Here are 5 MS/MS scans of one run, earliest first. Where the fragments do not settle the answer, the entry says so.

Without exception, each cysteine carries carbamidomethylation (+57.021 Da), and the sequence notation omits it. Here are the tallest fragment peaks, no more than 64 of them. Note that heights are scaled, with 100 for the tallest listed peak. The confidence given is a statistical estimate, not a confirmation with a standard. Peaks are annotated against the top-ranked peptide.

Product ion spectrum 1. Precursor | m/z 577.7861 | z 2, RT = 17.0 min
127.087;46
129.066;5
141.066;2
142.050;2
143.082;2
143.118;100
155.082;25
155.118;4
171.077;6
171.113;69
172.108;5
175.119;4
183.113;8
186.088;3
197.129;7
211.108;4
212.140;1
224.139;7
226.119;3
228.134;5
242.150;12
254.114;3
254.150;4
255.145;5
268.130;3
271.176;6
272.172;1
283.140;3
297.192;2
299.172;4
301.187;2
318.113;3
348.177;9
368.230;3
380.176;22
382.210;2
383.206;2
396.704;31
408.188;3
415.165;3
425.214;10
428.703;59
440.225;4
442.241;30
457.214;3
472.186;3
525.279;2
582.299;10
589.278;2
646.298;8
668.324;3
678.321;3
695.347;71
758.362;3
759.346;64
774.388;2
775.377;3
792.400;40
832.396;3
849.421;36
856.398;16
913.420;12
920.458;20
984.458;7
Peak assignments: 127.087: int GP-CO, 129.066: int AG, 143.082: int P(ox)G-CO, 143.118: a2+, 155.082: int GP, 171.077: int P(ox)G, 171.113: b2+, 175.119: y1+, 183.113: int PP(ox)-CO, 211.108: int PP(ox), 224.139: b3-H2O+, 226.119: int AGP, 242.150: b3+, 255.145: y2-NH3+, 268.130: int GPP(ox), 271.176: a4+, 272.172: y2+, 299.172: b4+, 318.113: int P(ox)GM(ox), 348.177: y7-CH4SO++, 380.176: y7++, 396.704: y8-CH4SO++, 415.165: int PP(ox)GM(ox), 425.214: y4-NH3+, 428.703: y8++, 442.241: y4+, 457.214: y9++, 525.279: y5-CH4SO+, 582.299: y6-CH4SO+, 589.278: y5+, 646.298: y6+, 695.347: y7-CH4SO+, 759.346: y7+, 792.400: y8-CH4SO+, 849.421: y9-CH4SO+, 856.398: y8+, 913.420: y9+, 920.458: y10-CH4SO+, 984.458: y10+
Hits:
#1 GLAGPP(ox)GM(ox)P(ox)GPR (75%)

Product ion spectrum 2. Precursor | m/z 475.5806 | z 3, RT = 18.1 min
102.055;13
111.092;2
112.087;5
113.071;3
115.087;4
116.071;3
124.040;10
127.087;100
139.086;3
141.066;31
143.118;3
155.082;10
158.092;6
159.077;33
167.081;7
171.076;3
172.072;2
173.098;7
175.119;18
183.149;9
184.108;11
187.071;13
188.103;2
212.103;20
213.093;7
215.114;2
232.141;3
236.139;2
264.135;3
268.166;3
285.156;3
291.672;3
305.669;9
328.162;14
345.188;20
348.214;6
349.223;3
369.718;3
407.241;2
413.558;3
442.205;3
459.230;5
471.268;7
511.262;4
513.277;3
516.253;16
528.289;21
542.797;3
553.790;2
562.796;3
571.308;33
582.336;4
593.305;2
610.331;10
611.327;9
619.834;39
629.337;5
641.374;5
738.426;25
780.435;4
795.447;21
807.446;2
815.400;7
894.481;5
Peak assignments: 102.055: immonium E, 112.087: immonium R-NH3, 127.087: int PG-CO, 155.082: int PG, 158.092: y1-NH3+, 159.077: a2+, 171.076: int P(ox)G, 172.072: int GN, 173.098: y3++, 175.119: y1+, 187.071: b2+, 215.114: y2-NH3+, 232.141: y2+, 268.166: int PGL, 285.156: int IGN, 305.669: b6++, 328.162: y3-NH3+, 345.188: y3+, 413.558: y12+++, 442.205: y4-NH3+, 459.230: y4+, 516.253: y5+, 542.797: y10++, 562.796: y11-NH3++, 571.308: y11++, 582.336: a6+, 593.305: b6-NH3+, 610.331: b6+, 611.327: y12-NH3++, 619.834: y12++, 629.337: y6+, 815.400: y8+
Hits:
#1 GEPGLRGEIGNP(ox)GR (90%)
Intensity explained: 63%

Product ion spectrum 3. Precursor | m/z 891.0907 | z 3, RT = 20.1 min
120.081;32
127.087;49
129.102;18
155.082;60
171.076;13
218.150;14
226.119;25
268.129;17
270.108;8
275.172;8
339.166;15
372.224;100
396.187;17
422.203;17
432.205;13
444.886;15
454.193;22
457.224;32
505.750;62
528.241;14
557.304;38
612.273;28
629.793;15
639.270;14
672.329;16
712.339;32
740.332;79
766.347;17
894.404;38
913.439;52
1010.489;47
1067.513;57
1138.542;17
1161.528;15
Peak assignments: 120.081: immonium F, 127.087: int PG-CO, 129.102: y1-H2O+, 155.082: int PG, 171.076: int P(ox)G, 218.150: y2+, 226.119: b3+, 268.129: int GPP(ox), 270.108: int PGD, 275.172: y3+, 339.166: int P(ox)GPA, 372.224: y4+, 396.187: int P(ox)GPAG, 422.203: int PGPP(ox)G, 454.193: int PP(ox)GAD, 457.224: y10++, 505.750: y11++, 557.304: y6+, 612.273: int PGDRGE, 629.793: b14++, 672.329: y7+, 712.339: a8+, 740.332: b8+, 894.404: b10+, 913.439: y10+, 1010.489: y11+, 1067.513: y12+, 1138.542: y13+, 1161.528: b13+
Hits:
#1 GAPGDRGEPGPP(ox)GPAGFAGPP(ox)GADGQPGAK (35%)

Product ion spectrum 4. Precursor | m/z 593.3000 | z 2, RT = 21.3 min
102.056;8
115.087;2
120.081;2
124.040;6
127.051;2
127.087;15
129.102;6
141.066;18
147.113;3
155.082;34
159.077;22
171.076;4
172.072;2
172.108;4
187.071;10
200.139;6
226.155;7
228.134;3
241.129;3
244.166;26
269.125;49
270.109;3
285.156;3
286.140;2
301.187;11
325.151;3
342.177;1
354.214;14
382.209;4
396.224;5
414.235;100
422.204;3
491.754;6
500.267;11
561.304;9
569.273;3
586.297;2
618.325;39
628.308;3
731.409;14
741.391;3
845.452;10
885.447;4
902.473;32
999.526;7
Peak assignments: 102.056: immonium E, 120.081: immonium F, 127.087: int PG-CO, 129.102: y1-H2O+, 147.113: y1+, 155.082: int PG, 159.077: a2+, 171.076: int P(ox)G, 172.072: int GN, 187.071: b2+, 200.139: int NI-CO, 226.155: y2-H2O+, 228.134: int NI, 244.166: y2+, 269.125: int PGN, 285.156: int GNI, 301.187: y3+, 342.177: int GNIG, 382.209: int PGNI, 396.224: y4-H2O+, 414.235: y4+, 491.754: y10-NH3++, 500.267: y10++, 561.304: y5+, 586.297: int PGNIGF, 618.325: y6+, 731.409: y7+, 845.452: y8+, 885.447: y9-NH3+, 902.473: y9+, 999.526: y10+
Hits:
#1 GEPGNIGFP(ox)GPK (90%)
Intensity explained: 87%

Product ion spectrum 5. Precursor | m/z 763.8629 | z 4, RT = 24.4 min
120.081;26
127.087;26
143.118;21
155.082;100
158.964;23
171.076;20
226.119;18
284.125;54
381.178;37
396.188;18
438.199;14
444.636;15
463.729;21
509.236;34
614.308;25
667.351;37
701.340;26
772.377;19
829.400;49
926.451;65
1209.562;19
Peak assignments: 120.081: immonium F, 127.087: int GP-CO, 143.118: a2+, 155.082: int GP, 171.076: int P(ox)G, 226.119: int PQ, 284.125: int GEP, 381.178: int P(ox)GPP(ox), 396.188: int QGPP(ox), 438.199: int P(ox)GPP(ox)G, 463.729: y10++, 509.236: int P(ox)GPP(ox)GA, 614.308: y6+, 701.340: y7+, 772.377: y8+, 829.400: y9+, 926.451: y10+, 1209.562: y13+
Hits:
#1 GLP(ox)GPP(ox)GAPGPQGFQGPP(ox)GEPGEPGASGPMGPR (15%)
#2 GLP(ox)GPP(ox)GAP(ox)GPQGFQGPPGEPGEPGASGPMGPR (15%)

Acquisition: This sample is of Homo sapiens origin. Recorded for this sample: material: Achilles tendon; extract: fascicle (laser capture). The enzyme used for digestion was trypsin. Instrument | Q Exactive.